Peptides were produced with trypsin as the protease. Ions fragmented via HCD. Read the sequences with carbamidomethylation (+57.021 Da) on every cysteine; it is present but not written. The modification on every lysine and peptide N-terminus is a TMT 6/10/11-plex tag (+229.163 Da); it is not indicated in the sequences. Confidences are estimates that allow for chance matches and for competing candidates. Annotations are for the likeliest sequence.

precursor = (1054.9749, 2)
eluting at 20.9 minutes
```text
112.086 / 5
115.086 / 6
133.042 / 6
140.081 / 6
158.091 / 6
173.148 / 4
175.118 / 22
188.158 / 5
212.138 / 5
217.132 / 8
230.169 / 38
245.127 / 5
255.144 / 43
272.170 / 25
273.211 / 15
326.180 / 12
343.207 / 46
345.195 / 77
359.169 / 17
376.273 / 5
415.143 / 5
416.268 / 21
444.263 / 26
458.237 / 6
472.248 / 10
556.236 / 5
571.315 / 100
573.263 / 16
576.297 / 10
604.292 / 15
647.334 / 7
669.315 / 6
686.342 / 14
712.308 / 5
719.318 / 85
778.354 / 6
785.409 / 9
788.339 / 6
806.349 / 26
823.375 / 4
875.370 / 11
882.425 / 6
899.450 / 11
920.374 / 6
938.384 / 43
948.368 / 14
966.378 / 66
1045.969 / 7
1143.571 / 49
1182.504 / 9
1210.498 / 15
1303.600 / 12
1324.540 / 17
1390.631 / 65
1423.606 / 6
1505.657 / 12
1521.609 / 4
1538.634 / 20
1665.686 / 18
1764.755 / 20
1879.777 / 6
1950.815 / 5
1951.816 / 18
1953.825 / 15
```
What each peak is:
y5+ 571.315
b4+ 719.318
b1+ 345.195
b6+ 966.378
y12+ 1390.631
y10+ 1143.571
y3+ 343.207
a6+ 938.384
y2-NH3+ 255.144
whole tag 230.169
b5+ 806.349
b2+ 444.263
y2+ 272.170
y1+ 175.118
a2+ 416.268
y15+ 1764.755
b11+ 1538.634
y14+ 1665.686
b9+ 1324.540
internal PFN 359.169
internal PFNVD 573.263
b3+ 604.292
b8+ 1210.498
b6-H2O+ 948.368
y6+ 686.342
y13+ 1505.657
y11+ 1303.600
y3-NH3+ 326.180
y8+ 899.450
y4+ 472.248
a3+ 576.297
a8+ 1182.504
y7+ 785.409
internal PF-CO 217.132
p-H2O++ 1045.969
internal PFNV 458.237
y8-NH3+ 882.425
a5+ 778.354
b5-H2O+ 788.339
b10+ 1423.606
y1-NH3+ 158.091
y6-NH3+ 669.315
Imm-C(cam) 133.042
Imm-R-NH3 112.086
internal PF 245.127
b11-NH3+ 1521.609
Shortlist:
1. DVCDSCPFNVDVEAPR (firm, 99%)
Modified residues: only the fixed ones
Chemical formula: C85[13C]4H138N23[15N]O31S2
Calculated monoisotopic mass: 2107.9506 Da
Intensity explained: 89%
Bond coverage: 14 of 15
Order not shown by the fragments: P7-F8